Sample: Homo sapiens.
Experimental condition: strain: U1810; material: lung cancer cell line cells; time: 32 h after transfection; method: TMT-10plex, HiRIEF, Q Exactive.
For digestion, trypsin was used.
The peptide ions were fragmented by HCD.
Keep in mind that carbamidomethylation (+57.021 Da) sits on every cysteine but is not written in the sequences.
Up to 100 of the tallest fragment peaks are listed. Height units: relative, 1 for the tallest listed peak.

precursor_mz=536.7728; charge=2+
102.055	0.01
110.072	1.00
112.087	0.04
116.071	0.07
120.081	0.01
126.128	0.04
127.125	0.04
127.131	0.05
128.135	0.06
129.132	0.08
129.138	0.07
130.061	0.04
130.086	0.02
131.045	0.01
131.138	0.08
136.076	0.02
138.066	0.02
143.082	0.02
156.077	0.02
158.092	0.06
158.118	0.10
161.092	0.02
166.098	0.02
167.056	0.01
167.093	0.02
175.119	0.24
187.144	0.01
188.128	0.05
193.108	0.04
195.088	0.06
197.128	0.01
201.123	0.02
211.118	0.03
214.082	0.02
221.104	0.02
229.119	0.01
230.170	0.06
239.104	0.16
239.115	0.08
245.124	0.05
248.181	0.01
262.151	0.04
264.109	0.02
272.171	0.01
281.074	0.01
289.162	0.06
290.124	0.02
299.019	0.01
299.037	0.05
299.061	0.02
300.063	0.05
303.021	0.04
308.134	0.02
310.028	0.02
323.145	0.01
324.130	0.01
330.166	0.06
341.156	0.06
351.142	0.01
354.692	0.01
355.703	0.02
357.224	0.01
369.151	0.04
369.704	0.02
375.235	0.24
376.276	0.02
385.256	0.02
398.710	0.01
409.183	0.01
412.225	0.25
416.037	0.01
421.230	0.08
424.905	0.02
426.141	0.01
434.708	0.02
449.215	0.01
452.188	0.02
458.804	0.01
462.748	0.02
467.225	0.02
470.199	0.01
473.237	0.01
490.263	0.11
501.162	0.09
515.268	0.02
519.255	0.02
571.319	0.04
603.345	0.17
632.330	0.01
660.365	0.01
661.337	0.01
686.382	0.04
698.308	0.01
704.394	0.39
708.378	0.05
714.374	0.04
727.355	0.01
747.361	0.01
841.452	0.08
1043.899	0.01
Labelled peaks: y1 +R 175.119; y2 +S 262.151; y3 +L 375.235; y4 +D 490.263; y5 +L 603.345; y6 +T 704.394; y7 +H 841.452; y7^2+ 421.230; b1 +(carb)-S 131.045; b3 +TH 369.151; b4 +T 470.199; b6 +LD 698.308; y1-NH3 158.092; y2-NH3 245.124; y3-H2O 357.224; y4-NH3 473.237; y6-H2O 686.382; y7-H2O^2+ 412.225; y8-H2O^2+ 462.748; b2-H2O 214.082; b3-H2O 351.142; b4-H2O 452.188; a3 341.156; int. LS 201.123; int. TH-CO 211.118; int. TH-H2O 221.104; int. LD 229.119; int. TH 239.115; int. TLD 330.166; int. HTLD 467.225; H immonium 110.072; R-NH3 immonium 112.087
Assignment: (carb)-STHTLDLSR (confident)
Modifications: carbamylation on the N-terminus; Chemical formula: C43H73N15O17; Error: +0.1 ppm; Intensity explained: 61%; Bonds covered: 8 of 8; Source protein: Galectin-3-binding protein (LGALS3BP, Q08380); Residues whose order the peaks leave open: none